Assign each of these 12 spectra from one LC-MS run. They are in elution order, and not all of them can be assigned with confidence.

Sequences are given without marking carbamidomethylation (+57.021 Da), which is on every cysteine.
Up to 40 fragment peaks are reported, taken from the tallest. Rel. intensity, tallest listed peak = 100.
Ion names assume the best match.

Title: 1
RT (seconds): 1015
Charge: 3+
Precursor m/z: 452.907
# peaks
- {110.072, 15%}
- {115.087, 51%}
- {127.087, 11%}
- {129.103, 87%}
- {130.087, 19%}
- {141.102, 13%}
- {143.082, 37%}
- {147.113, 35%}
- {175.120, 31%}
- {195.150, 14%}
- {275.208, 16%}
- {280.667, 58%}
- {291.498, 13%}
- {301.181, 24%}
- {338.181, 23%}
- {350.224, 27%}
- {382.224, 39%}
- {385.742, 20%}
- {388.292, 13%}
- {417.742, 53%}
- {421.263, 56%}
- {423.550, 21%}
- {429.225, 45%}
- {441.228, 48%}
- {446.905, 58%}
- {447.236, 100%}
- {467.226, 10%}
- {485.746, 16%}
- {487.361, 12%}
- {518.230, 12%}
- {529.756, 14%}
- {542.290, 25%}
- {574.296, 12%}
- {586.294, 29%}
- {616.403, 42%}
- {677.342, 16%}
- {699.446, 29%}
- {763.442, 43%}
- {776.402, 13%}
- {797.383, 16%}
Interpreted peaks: 175.12 y1, 301.18 y5^2, 485.75 y8-NH3^2, 542.29 y9-NH3^2, 467.23 b4-H2O, 446.91 precursor-H2O^3, 447.24 precursor-NH3^3
Peptide call: QQLDRDRAQAR (confidence 40%)
Precursor neutral mass: 1355.699 Da
Likely interfering peptide: AAM(ox)EVLKK, charge 2, m/z 453.26; its peaks: 143.08 b2, 147.11 y1, 275.21 y2, 388.29 y3, 487.36 y4, 518.23 b5, 616.40 y5, 763.44 y6

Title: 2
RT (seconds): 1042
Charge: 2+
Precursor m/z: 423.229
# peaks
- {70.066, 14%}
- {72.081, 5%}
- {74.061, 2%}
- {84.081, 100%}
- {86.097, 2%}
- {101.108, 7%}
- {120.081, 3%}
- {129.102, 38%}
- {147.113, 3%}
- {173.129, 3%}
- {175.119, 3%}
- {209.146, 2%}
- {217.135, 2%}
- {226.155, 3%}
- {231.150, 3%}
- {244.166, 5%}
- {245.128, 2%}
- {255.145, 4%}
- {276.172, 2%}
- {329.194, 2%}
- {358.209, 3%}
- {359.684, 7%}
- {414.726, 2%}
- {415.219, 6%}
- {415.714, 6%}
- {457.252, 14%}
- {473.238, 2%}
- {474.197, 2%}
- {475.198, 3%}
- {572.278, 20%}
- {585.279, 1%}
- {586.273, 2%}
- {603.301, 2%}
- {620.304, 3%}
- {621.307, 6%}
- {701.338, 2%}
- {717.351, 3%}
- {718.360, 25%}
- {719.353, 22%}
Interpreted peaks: 175.12 y1, 329.19 y3, 717.35 y6, 255.15 y2-NH3, 101.11 a1, 70.07 immonium P, 84.08 immonium K-NH3
Peptide call: KWMAGPR (confidence 55%)
Precursor neutral mass: 844.443 Da

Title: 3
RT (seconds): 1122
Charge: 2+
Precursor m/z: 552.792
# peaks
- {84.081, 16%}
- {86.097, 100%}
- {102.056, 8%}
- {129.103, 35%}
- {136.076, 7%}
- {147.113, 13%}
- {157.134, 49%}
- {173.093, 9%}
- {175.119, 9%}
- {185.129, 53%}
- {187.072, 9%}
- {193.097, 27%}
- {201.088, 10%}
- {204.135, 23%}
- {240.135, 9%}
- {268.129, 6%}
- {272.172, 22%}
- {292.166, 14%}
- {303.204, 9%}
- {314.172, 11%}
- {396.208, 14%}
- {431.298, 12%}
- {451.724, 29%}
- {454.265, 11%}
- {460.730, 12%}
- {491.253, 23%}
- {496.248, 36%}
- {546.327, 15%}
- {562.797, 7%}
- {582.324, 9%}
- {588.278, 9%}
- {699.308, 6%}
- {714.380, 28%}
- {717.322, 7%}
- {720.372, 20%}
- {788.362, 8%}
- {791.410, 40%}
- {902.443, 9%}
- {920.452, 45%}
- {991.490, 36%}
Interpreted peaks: no assignments
Peptide call: unassigned
Precursor neutral mass: 1103.569 Da

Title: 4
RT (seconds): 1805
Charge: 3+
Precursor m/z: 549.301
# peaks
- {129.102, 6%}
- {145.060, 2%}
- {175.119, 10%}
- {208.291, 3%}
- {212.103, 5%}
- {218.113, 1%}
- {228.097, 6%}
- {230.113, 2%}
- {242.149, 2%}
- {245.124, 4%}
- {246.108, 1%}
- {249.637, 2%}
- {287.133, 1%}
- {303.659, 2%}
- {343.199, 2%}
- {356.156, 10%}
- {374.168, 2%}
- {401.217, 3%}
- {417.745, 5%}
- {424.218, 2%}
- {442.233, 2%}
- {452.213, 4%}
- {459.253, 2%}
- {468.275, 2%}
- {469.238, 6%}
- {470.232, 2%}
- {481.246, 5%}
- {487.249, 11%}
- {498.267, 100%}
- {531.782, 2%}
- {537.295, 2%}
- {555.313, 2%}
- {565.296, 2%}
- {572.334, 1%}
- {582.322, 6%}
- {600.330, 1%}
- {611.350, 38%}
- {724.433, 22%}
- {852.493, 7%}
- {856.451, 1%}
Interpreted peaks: no assignments
Peptide call: not identified
Precursor neutral mass: 1644.881 Da
Seems to contain ions of: SGTQLLPPER, charge 2, m/z 549.30; its peaks: 145.06 b2, 175.12 y1, 246.11 b3, 374.17 b4, 401.22 y3, 487.25 b5, 498.27 y4, 611.35 y5, 724.43 y6, 852.49 y7

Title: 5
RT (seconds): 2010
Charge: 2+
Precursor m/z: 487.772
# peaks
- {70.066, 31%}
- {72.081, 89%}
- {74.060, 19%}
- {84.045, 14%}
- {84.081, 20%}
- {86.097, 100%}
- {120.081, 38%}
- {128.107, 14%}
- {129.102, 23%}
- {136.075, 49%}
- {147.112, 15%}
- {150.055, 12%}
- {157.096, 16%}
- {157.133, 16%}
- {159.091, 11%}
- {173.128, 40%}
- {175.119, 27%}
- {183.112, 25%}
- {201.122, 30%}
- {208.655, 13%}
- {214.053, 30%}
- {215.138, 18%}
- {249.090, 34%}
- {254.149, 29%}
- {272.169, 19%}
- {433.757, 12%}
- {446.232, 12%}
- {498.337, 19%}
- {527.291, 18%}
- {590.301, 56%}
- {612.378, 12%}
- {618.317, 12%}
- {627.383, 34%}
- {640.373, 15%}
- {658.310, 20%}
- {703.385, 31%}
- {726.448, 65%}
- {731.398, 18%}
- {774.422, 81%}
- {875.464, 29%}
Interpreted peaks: 175.12 y1, 590.30 y4, 703.39 y5, 774.42 y6, 875.46 y7, 201.12 b2, 183.11 b2-H2O, 254.15 b3-H2O, 173.13 a2, 72.08 immonium V, 74.06 immonium T, 84.05 immonium Q-NH3, 86.10 immonium L/I, 159.09 immonium W
Peptide call: VTALWQTR (confidence 85%)
Modified residues: none
Elemental formula: C44H71N13O12
Precursor neutral mass: 973.529 Da

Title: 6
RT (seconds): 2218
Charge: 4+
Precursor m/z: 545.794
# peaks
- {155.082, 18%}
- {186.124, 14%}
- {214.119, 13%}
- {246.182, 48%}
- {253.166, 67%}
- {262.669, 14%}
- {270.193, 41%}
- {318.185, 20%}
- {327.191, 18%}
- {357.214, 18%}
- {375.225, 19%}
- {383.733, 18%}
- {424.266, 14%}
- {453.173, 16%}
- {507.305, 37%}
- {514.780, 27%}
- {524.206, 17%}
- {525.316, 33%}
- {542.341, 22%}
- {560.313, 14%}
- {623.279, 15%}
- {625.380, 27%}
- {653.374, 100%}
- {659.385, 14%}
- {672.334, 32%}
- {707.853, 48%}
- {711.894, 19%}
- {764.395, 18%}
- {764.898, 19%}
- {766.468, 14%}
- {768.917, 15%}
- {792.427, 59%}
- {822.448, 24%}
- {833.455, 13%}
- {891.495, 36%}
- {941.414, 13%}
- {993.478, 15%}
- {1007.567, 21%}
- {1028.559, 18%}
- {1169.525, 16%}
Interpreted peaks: no assignments
Peptide call: no reliable match
Precursor neutral mass: 2179.147 Da

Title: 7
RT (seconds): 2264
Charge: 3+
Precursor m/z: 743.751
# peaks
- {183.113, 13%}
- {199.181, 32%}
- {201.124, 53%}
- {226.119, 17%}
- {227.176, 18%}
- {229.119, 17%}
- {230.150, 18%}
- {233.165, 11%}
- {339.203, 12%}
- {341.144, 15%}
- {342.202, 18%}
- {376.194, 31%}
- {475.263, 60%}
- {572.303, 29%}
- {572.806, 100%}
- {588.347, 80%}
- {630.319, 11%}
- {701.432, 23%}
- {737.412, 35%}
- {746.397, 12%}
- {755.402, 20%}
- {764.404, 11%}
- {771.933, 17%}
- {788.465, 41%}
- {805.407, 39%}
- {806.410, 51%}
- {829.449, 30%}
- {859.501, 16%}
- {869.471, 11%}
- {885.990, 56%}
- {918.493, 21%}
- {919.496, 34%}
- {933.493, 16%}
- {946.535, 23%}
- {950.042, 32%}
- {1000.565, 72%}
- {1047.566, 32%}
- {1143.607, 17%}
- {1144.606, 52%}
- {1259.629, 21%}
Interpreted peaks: no assignments
Peptide call: unidentified
Precursor neutral mass: 2228.231 Da
Seems to contain ions of: EVTKLDRPELTSASIIVSGGR, charge 3, m/z 743.42; its peaks: 229.12 b2, 376.19 y4, 475.26 y5, 588.35 y6, 701.43 y7, 788.47 y8, 859.50 y9, 946.54 y10

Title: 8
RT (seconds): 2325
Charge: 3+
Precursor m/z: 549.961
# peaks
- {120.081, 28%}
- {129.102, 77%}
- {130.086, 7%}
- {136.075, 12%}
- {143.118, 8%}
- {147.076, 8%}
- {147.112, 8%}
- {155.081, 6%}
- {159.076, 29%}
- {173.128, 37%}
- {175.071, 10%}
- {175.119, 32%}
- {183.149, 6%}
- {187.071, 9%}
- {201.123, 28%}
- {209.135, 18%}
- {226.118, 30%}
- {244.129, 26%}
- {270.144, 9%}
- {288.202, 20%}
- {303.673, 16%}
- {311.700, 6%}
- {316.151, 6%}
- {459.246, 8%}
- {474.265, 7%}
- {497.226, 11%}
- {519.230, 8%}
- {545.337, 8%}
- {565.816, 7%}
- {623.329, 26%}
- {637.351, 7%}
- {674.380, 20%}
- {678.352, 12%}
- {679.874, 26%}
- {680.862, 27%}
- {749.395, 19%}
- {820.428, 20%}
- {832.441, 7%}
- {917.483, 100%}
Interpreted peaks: no assignments
Peptide call: no peptide assigned
Precursor neutral mass: 1646.861 Da

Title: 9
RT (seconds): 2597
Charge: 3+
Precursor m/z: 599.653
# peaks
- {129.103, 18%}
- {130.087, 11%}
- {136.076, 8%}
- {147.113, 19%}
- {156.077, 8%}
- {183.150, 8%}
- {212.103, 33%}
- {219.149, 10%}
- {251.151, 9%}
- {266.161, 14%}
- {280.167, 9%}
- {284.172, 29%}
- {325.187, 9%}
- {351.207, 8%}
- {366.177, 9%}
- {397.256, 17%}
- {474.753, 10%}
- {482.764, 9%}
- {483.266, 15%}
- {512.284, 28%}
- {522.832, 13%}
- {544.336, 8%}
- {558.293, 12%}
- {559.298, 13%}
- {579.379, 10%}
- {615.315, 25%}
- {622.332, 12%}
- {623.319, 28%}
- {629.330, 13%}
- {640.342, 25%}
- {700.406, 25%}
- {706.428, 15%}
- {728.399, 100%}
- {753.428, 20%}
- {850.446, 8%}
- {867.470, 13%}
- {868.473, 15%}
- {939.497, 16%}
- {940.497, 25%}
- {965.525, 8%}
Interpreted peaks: no assignments
Peptide call: no reliable match
Precursor neutral mass: 1795.937 Da

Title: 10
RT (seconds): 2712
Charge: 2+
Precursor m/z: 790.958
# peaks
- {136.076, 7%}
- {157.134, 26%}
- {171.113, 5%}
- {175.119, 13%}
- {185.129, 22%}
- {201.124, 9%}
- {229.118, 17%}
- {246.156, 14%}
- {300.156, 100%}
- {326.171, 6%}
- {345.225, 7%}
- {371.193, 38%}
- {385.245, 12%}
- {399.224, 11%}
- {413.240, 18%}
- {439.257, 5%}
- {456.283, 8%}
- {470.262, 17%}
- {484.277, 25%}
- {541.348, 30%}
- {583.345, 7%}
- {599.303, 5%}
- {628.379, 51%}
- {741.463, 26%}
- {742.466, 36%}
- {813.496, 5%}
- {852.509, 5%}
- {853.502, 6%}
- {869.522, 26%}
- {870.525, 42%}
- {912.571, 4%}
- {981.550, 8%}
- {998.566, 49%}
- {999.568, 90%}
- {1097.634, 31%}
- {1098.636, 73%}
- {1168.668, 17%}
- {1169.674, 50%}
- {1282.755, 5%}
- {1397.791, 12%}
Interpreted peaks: no assignments
Peptide call: not identified
Precursor neutral mass: 1579.901 Da

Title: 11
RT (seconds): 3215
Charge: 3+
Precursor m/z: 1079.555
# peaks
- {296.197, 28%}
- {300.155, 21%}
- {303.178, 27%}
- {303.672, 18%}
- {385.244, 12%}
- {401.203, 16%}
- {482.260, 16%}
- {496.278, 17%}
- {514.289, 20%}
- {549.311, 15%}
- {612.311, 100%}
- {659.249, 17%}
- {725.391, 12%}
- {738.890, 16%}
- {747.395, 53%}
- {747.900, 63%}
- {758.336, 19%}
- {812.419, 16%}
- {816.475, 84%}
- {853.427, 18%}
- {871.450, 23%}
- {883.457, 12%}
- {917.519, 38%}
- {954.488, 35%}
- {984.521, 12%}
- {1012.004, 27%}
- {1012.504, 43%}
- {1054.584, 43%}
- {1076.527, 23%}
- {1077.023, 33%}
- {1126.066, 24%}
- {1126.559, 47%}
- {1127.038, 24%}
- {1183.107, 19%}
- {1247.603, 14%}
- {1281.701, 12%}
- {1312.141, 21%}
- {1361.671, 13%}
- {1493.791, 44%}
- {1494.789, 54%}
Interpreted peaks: no assignments
Peptide call: not identified
Precursor neutral mass: 3235.643 Da

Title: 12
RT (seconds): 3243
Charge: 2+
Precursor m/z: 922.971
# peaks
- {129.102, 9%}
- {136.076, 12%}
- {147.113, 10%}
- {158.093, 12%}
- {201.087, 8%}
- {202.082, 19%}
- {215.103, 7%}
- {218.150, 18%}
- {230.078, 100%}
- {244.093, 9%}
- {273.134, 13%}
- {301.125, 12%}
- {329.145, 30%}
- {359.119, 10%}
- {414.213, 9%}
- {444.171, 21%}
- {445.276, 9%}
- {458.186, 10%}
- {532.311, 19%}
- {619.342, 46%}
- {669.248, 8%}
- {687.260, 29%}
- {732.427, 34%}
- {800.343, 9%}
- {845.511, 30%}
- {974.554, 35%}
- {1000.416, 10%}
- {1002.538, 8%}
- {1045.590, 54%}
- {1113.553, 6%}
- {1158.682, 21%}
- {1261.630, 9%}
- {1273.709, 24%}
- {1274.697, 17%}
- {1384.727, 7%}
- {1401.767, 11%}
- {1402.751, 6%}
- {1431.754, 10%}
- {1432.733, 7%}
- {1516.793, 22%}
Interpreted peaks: no assignments
Peptide call: unassigned
Precursor neutral mass: 1843.927 Da

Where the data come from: Taxon: Burkholderia sp. H5.7(2011). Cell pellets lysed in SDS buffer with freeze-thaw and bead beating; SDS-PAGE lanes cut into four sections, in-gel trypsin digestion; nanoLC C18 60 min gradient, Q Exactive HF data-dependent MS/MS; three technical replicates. The protease used was trypsin.